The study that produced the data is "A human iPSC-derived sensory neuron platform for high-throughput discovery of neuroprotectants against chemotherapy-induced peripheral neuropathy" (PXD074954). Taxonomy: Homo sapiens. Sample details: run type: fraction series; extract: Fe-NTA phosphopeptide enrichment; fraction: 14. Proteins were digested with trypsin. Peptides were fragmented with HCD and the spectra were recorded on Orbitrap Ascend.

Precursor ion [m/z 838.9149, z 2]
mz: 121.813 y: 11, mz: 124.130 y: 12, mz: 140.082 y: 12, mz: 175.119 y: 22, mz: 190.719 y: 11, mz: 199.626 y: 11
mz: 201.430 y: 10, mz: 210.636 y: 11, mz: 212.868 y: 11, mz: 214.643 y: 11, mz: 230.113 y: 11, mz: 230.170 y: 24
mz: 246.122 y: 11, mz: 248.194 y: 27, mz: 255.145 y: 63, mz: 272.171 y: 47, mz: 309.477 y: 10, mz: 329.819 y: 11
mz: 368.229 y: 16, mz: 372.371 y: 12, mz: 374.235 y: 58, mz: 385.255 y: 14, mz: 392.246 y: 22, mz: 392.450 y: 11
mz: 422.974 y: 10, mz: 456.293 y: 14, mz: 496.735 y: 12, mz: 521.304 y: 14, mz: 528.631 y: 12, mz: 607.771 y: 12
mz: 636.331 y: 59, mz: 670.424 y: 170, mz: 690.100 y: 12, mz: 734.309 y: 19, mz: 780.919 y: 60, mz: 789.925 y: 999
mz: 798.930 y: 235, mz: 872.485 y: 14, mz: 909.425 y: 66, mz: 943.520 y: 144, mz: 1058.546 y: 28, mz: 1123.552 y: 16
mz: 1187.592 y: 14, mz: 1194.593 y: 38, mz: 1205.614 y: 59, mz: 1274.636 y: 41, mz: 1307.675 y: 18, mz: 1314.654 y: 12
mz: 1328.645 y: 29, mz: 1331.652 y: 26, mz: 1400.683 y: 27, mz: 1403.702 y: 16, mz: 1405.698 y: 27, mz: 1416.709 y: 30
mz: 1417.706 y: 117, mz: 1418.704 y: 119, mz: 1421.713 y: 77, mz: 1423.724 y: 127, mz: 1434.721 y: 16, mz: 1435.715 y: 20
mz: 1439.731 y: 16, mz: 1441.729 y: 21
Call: [+304.2071]-S[+79.9663]FDASDTLALPR - 99%
Chemical formula: C64[13C]7H115N16[15N]2O26P; Monoisotopic mass: 1675.8143 Da; Explained intensity: 57%; Bonds covered: 9 of 11; Protein: Migration and invasion-inhibitory protein (MIIP, Q5JXC2); Residues: 303-314; Species: Homo sapiens; Observed mass: 1675.815 Da; Residues the ladder does not order: S5-D6, T7-L8
Fragment matches: {"175.12": "y_1", "255.15": "y_2-NH3", "272.17": "y_2", "368.23": "y_3-NH3", "385.26": "y_3", "456.29": "y_4", "521.30": "b_2-H3PO4", "636.33": "b_3-H3PO4", "670.42": "y_6", "734.31": "b_3", "789.93": "precursor-H3PO4++", "872.49": "y_8", "909.43": "b_6-H3PO4", "943.52": "y_9", "1058.55": "y_10", "1123.55": "b_8-H3PO4", "1194.59": "b_9-H3PO4", "1205.61": "y_11", "1307.68": "b_10-H3PO4"}